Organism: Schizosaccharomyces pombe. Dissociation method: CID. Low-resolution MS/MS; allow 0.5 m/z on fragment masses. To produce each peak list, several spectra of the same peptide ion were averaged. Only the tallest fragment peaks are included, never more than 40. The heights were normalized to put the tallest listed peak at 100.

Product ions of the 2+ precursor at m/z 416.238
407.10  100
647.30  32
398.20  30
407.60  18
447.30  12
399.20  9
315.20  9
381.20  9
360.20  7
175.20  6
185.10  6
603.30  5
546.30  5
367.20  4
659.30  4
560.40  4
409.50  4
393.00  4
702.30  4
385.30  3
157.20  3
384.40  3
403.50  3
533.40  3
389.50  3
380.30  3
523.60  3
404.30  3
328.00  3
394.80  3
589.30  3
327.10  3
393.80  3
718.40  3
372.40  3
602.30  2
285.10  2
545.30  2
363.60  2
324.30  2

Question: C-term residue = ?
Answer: It is arginine (R).

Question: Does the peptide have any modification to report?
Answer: No modification to report.

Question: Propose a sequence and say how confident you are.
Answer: {"IASISGGAR": 0.99}

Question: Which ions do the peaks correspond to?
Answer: 175.20 y1; 185.10 b2; 315.20 y7-H2O++; 360.20 y4; 367.20 b4-H2O; 385.30 b4; 407.10 precursor-H2O++; 447.30 y5; 560.40 y6; 647.30 y7; 718.40 y8

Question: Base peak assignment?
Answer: m/z 407.10 represents precursor-H2O++, namely the whole peptide after loss of water.

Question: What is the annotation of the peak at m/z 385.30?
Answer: m/z 385.30 is identified as b4, representing the first 4 residues (IASI), charge 1+.